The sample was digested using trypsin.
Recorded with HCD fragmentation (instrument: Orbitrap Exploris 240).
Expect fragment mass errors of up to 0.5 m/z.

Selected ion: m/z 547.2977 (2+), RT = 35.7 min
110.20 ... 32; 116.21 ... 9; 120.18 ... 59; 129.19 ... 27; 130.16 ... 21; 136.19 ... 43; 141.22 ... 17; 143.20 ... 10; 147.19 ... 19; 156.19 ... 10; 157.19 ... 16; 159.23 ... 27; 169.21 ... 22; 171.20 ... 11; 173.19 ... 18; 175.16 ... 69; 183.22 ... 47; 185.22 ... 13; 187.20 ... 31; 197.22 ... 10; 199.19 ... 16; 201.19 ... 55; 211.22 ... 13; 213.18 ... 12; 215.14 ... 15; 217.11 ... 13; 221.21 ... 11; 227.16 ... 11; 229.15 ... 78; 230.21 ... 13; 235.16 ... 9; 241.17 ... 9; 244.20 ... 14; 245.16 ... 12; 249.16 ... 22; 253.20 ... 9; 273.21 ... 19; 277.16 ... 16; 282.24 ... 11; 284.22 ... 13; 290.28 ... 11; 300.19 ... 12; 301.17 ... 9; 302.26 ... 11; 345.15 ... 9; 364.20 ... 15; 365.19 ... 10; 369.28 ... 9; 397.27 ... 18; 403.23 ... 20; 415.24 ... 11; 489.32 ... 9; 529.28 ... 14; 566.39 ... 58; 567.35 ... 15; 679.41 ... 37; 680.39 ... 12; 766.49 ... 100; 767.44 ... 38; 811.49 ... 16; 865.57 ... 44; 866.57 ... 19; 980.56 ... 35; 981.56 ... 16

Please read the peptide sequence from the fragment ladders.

The precursor ion (m/z 547.2977, charge 2+) has a neutral mass of 1092.581 Da.

With water plus a proton (19.018) as the starting point, the y ladder from the C-terminus reads:
y1 175.16: +156.14 = R
y2 290.28: +115.12 = D
y3 403.23: +112.95 = L/I
y4 566.39: +163.16 = Y
y5 679.41: +113.02 = L/I
y6 766.49: +87.08 = S
y7 865.57: +99.08 = V
y8 980.56: +114.99 = D
Step from the last y ion to MH+: 113.03 = L/I

The b series is read from the N-terminus and starts from a proton (1.007):
b2 229.15: +228.14 = a gap that may be D + L/I, or E + V, or M + P, or N + N (this step gives no order)
b ion 415.24: +186.09 = a gap that may be W, or A + D, or E + G, or S + V (this step gives no order)

The matched sequence, LDVSLYLDR, has a theoretical mass of 1092.582 Da. The ladders do not distinguish L from I.

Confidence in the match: 0.99
Annotation: y1+ (175.16), y2+ (290.28), y3+ (403.23), y4+ (566.39), y5+ (679.41), y6+ (766.49), y7+ (865.57), y8+ (980.56), b2+ (229.15), b4+ (415.24), y1-H2O+ (157.19), y2-NH3+ (273.21), b2-H2O+ (211.22), b4-H2O+ (397.27), a2+ (201.19), a3+ (300.19), Y immonium (136.19), y4+ isotope (567.35), y5+ isotope (680.39), y6+ isotope (767.44), y7+ isotope (866.57), y8+ isotope (981.56)